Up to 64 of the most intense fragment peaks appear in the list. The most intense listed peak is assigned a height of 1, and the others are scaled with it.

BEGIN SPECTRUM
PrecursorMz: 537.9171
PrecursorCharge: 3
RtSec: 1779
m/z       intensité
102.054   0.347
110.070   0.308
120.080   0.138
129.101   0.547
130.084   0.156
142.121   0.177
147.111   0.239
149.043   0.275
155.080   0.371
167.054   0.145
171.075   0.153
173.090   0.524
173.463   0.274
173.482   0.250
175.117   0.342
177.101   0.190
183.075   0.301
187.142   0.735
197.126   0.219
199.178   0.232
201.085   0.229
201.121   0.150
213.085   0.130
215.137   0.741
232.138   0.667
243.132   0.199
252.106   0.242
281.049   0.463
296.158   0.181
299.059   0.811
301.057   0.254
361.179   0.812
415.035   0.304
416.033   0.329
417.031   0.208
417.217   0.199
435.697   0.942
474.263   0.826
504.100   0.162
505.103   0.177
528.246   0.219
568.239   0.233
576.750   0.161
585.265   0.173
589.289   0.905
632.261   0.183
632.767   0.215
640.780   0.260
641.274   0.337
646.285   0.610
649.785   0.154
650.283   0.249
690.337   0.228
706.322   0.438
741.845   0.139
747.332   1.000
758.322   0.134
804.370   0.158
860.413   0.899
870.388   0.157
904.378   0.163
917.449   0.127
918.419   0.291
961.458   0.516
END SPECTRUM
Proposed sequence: EALENHNNTDIEGR
Chance of being right: 0.99
PTMs: none; Formula: C64H102N22O27; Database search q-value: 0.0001
Identified fragments:
y5	589.289
y4	474.263
y3	361.179
y2	232.138
a2	173.090
y12^2	706.322
a1	102.054
y1	175.117
y11-17^2	641.274
H immonium	110.070
b2-18	183.075
y8	918.419
y11-18^2	640.780
b2	201.085
y6	690.337
y9^2	528.246
b3-18	296.158
y10^2	585.265
b8-18	904.378
y10-17^2	576.750
y7	804.370
y11^2	649.785
y13^2	741.845

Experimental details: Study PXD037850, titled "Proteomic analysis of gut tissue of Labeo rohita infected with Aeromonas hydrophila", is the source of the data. Species: Labeo rohita. Experimental condition: material: intestine tissue; treatment: vehicle (PBS injection); time: 48 hours post infection. Peptides were generated by digestion with trypsin. These are HCD spectra acquired on Orbitrap Fusion.